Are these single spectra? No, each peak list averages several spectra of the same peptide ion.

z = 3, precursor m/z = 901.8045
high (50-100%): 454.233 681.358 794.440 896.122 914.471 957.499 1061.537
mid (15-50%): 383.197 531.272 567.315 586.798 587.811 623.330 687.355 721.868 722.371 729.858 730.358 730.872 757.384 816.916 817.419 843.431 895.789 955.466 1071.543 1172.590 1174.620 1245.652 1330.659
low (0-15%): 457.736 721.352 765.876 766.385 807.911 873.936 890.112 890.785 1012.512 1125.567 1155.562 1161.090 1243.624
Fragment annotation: 383.197: y3, 454.233: y4, 457.736: b8^2, 531.272: b9^2, 567.315: y5, 586.798: y10^2, 587.811: b10^2, 623.330: b11^2, 681.358: y6, 687.355: b12^2, 721.352: y13-NH3^2, 721.868: b13-H2O^2, 722.371: b13-H2O^2+i, 729.858: y13^2, 730.358: b6, 730.872: b13^2, 757.384: b14-H2O^2, 766.385: b14^2, 794.440: y7, 807.911: b15-H2O^2, 816.916: b15^2, 817.419: b15^2+i, 843.431: b7, 873.936: b16^2, 895.789: prec-H2O^3, 896.122: prec-NH3^3, 914.471: b8, 955.466: b17^2, 957.499: y8, 1061.537: b9, 1071.543: y9, 1125.567: b20^2, 1155.562: y10-NH3, 1161.090: b21^2, 1172.590: y10, 1174.620: b10, 1243.624: y11, 1245.652: b11, 1330.659: y12
Ranking:
- KLTEEEIAFIAQSATNYINLAQVH [0.99]
PTMs: none
Theoretical neutral mass: 2702.3915 Da
Explained intensity: 96%
Bond coverage: 16 of 23

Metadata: Biological source: Zea mays. The fragments were produced by CID.